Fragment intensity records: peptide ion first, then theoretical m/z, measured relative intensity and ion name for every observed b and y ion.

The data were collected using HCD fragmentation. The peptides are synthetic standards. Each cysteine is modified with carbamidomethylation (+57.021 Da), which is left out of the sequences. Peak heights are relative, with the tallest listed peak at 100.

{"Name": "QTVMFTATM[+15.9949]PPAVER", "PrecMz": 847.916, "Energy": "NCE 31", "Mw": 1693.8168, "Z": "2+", "mzs": [668.373, 1088.541, 1235.609, 916.456, 987.493, 1366.649, 230.114, 329.182, 815.408, 175.119, 304.162, 1465.718, 460.222, 571.320, 403.230, 733.363], "intensities": [100, 48, 34, 33, 31, 24, 23, 20, 19, 9, 7, 7, 6, 6, 2, 2], "ion": ["y6", "y10", "y11", "y8", "y9", "y12", "b2", "b3", "y7", "y1", "y2", "y13", "b4", "y5", "y3", "y13^2"]}

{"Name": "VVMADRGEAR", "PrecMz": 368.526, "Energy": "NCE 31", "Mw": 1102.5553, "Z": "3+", "mzs": [453.217, 352.178, 246.156, 502.751, 294.664, 175.119, 387.696, 432.220, 199.144, 375.199], "intensities": [100, 66, 43, 43, 40, 27, 24, 18, 11, 3], "ion": ["y8^2", "y6^2", "y2", "y9^2", "y5^2", "y1", "y7^2", "y4", "b2", "y3"]}

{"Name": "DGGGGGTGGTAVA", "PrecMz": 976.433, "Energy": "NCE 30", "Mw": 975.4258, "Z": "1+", "mzs": [788.317, 502.189, 717.280, 559.211, 616.232, 401.142, 887.385, 287.099, 344.120], "intensities": [100, 77, 74, 39, 39, 29, 29, 19, 16], "ion": ["b11", "b7", "b10", "b8", "b9", "b6", "b12", "b4", "b5"]}

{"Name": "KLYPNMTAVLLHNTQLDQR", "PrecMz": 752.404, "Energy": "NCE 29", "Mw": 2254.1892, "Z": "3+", "mzs": [303.178, 925.981, 874.438, 405.250, 1011.497, 1007.512, 506.252, 747.386, 760.395, 877.454, 1124.581, 175.119, 242.186, 977.017, 1064.054, 1018.539, 1237.665, 1244.707, 748.408, 754.913, 919.471, 659.347, 1131.623, 691.387, 820.433, 418.204, 531.289, 562.794, 619.336, 509.773, 566.315, 668.870, 704.389, 1336.733, 848.433, 862.961, 798.932, 1407.770], "intensities": [100, 72, 35, 34, 30, 25, 22, 19, 16, 14, 14, 11, 11, 11, 10, 9, 9, 9, 8, 8, 8, 7, 7, 6, 6, 5, 5, 5, 5, 4, 3, 3, 3, 3, 2, 2, 1, 1], "ion": ["y2", "y16^2", "y7", "b3", "y8", "y17^2", "y8^2", "b6", "y6", "y15^2", "y9", "y1", "b2", "b17^2", "y18^2", "b9", "y10", "b11", "b13^2", "y13^2", "b8", "y5", "b10", "b12^2", "y14^2", "y3", "y4", "y9^2", "y10^2", "b9^2", "b10^2", "y11^2", "y12^2", "y11", "b7", "b15^2", "b14^2", "y12"]}

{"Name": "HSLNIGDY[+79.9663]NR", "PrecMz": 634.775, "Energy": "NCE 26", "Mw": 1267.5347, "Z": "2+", "mzs": [1044.451, 704.240, 225.098, 1131.483, 931.367, 565.309, 817.324, 532.192, 338.182, 175.119, 452.225, 737.358, 647.219], "intensities": [100, 93, 85, 61, 56, 34, 33, 31, 30, 28, 24, 14, 8], "ion": ["y8", "y5", "b2", "y9", "y7", "b5", "y6", "y3", "b3", "y1", "b4", "b7", "y4"]}

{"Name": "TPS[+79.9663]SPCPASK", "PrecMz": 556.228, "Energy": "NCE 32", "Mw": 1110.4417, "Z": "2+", "mzs": [505.704, 659.318, 199.108, 402.235, 147.113, 234.145, 746.350, 330.163, 913.349, 710.221, 562.265, 366.106], "intensities": [100, 91, 73, 72, 41, 36, 35, 34, 33, 21, 19, 9], "ion": ["y9^2", "y6", "b2", "y4", "y1", "y2", "y7", "y6^2", "y8", "b6", "y5", "b3"]}

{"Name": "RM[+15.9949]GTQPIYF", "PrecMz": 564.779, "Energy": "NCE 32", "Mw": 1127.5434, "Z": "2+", "mzs": [590.271, 800.408, 329.150, 166.086, 344.166, 295.639, 963.472, 462.213, 539.286, 400.708, 482.239], "intensities": [100, 46, 36, 16, 11, 9, 5, 3, 3, 2, 2], "ion": ["b5", "b7", "y2", "y1", "b6^2", "b5^2", "b8", "b4", "y4", "b7^2", "b8^2"]}

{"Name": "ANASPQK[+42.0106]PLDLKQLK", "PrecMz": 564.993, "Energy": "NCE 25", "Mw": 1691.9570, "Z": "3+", "mzs": [675.411, 718.927, 754.446, 186.087, 954.598, 257.124, 344.156, 562.856, 626.885, 477.803, 629.434, 811.467, 1124.704, 315.221], "intensities": [100, 34, 28, 14, 8, 7, 5, 3, 3, 2, 2, 2, 2, 1], "ion": ["y11^2", "y12^2", "y13^2", "b2", "y8", "b3", "b4", "y9^2", "y10^2", "y8^2", "y5", "y14^2", "y9", "y5^2"]}

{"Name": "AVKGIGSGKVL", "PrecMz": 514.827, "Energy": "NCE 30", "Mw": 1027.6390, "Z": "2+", "mzs": [429.774, 449.279, 730.446, 798.483, 231.170, 560.340, 858.541, 171.113, 356.229, 399.745, 469.313, 299.208, 670.388, 132.102, 479.308, 673.424, 503.319, 526.335, 613.367, 359.265, 416.287], "intensities": [100, 75, 50, 35, 29, 29, 26, 22, 21, 21, 21, 14, 13, 12, 10, 9, 5, 4, 4, 3, 3], "ion": ["y9^2", "b10^2", "y8", "b9", "y2", "y6", "y9", "b2", "b4", "b9^2", "b5", "b3", "b8", "y1", "y10^2", "y7", "y5", "b6", "b7", "y3", "y4"]}

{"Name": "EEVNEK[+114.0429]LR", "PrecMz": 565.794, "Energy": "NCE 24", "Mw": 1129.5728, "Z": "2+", "mzs": [773.426, 872.495, 259.092, 436.751, 530.341, 659.383, 288.203, 175.119, 387.217, 358.161, 501.272, 956.468, 472.204, 601.246], "intensities": [100, 69, 56, 54, 48, 43, 33, 28, 21, 12, 6, 6, 4, 4], "ion": ["y5", "y6", "b2", "y6^2", "y3", "y4", "y2", "y1", "y5^2", "b3", "y7^2", "b7", "b4", "b5"]}